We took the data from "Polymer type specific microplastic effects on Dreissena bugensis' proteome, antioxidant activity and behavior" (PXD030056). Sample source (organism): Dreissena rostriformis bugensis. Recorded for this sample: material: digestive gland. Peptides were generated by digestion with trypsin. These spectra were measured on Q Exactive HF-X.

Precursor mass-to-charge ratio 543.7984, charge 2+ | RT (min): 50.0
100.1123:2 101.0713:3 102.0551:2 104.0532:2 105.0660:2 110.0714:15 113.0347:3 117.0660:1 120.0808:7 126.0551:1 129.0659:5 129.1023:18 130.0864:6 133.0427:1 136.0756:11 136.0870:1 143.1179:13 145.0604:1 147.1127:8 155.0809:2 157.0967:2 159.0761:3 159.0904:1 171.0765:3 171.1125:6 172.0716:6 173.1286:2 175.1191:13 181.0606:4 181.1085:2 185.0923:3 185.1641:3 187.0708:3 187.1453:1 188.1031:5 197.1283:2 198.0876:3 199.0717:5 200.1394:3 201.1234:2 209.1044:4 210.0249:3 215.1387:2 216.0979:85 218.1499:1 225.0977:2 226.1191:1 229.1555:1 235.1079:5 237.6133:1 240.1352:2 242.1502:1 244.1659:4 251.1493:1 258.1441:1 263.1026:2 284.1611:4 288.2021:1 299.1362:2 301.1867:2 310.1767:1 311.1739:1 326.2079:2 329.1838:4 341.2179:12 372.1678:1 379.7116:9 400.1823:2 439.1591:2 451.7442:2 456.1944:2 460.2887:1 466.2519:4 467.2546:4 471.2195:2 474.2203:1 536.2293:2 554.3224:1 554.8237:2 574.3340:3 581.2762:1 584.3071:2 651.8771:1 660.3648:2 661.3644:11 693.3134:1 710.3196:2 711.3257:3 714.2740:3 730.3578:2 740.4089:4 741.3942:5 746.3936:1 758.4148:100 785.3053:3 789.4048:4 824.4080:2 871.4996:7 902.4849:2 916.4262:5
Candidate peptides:
  TNIPSNTAIR	secure, 99%
Modifications: none | Formula: C45H79N15O16 | Monoisotopic mass: 1085.5829 Da | Error: -0.6 ppm | Share of listed intensity explained: 52% | Protein: FAD-binding PCMH-type domain-containing protein (DPMN_056899, A0A9D4HU16)
Assignments: y1 = 175.12 | y2 = 288.20 | y4 = 460.29 | y5 = 574.33 | y6 = 661.36 | y7 = 758.41 | y7++ = 379.71 | y8 = 871.50 | b2 = 216.10 | b3 = 329.18 | y7-H2O = 740.41 | y7-NH3 = 741.39 | b2-H2O = 198.09 | b2-NH3 = 199.07 | b3-H2O = 311.17 | b7-NH3 = 711.33 | a2 = 188.10 | a3 = 301.19 | PS-CO internal = 157.10 | PS internal = 185.09 | PSN internal = 299.14 | PSNT internal = 400.18 | PSNTA internal = 471.22 | PSNTAI internal = 584.31